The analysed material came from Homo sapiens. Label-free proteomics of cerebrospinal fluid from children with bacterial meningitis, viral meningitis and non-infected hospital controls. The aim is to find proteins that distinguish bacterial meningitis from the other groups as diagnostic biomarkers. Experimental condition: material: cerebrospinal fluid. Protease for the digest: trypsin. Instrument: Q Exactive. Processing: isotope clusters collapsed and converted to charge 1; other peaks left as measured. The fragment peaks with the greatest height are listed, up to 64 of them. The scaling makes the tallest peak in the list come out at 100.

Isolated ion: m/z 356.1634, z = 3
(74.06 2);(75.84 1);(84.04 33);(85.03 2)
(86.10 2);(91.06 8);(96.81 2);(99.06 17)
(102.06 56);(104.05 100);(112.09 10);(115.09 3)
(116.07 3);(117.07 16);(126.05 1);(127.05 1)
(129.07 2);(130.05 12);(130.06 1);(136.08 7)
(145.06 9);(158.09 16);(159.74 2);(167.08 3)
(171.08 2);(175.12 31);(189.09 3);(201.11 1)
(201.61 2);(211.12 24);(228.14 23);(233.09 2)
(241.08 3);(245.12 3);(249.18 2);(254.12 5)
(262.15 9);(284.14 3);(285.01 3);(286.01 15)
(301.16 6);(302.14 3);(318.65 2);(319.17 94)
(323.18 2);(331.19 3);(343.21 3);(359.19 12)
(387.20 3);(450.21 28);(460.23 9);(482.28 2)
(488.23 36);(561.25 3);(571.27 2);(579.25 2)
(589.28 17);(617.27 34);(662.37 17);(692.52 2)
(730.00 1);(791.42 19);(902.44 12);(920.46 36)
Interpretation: ARMEEMGSR
Posterior probability: 99%
Not ruled out: none close
Modifications: none
Molecular formula: C40H71N15O15S2
Theoretical neutral mass: 1065.4695 Da
Precursor error: -1.1 ppm
Share of listed intensity explained: 73%
Protein: Apolipoprotein E (APOE, P02649)
Position in protein: 234-242
Protein's organism: Homo sapiens
Neutral mass: 1065.468 Da
Identified fragments:
y1 +R	175.12
y2 +S	262.15
y3 +G	319.17
y4 +M	450.21
y5 +E	579.25
b2 +AR	228.14
b3 +M	359.19
b4 +E	488.23
b5 +E	617.27
y1-NH3	158.09
y2-NH3	245.12
y3-H2O	301.16
y3-NH3	302.14
y5-H2O	561.25
b2-NH3	211.12
a3	331.19
a4	460.23
a5	589.28
internal GS-CO	117.07
internal GS-H2O	127.05
internal GS	145.06
imm E-H2O	84.04
imm E	102.06
imm M	104.05
imm R-NH3	112.09